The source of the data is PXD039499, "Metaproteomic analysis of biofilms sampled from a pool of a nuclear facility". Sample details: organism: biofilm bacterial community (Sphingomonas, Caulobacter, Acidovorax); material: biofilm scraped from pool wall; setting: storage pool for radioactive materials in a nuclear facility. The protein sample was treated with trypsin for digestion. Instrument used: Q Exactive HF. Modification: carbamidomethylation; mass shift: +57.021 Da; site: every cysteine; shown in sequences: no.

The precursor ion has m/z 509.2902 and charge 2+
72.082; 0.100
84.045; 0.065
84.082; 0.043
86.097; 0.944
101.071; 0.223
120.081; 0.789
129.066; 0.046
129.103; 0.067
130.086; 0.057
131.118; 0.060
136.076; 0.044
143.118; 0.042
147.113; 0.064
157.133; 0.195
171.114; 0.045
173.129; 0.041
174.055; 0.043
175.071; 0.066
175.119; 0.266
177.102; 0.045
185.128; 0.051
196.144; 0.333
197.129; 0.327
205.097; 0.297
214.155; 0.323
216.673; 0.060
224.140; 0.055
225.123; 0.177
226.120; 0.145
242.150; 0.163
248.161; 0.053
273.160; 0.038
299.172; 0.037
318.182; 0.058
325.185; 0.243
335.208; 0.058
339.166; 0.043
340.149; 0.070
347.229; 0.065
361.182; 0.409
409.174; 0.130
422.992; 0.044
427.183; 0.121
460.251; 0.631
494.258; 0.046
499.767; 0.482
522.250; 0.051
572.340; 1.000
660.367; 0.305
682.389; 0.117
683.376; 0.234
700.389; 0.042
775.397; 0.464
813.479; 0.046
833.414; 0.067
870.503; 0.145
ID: FGLQPQVTK
Assignment confidence: very strong, 99%
Modified residues: none
Precursor error: +0.4 ppm
Intensity explained: 46%
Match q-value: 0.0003
Measured neutral mass: 1016.566 Da
Order taken from the database: P5-Q6
Peak identities: y1 at 147.113 | y2 at 248.161 | y3 at 347.229 | y5 at 572.340 | y7 at 813.479 | y8 at 870.503 | b2 at 205.097 | b3 at 318.182 | y1-H2O at 129.103 | y1-NH3 at 130.086 | y6-H2O at 682.389 | y6-NH3 at 683.376 | a2 at 177.102 | internal GLQ at 299.172 | internal PQV at 325.185 | V immonium at 72.082 | Q-NH3 immonium at 84.045 | K-NH3 immonium at 84.082 | L/I immonium at 86.097 | Q immonium at 101.071 | F immonium at 120.081
Likely interfering peptide: QLDSIVGER (2+), giving y1 at 175.119 | b2 at 242.150 | y3 at 361.182 | y4 at 460.251 | y6 at 660.367 | y7 at 775.397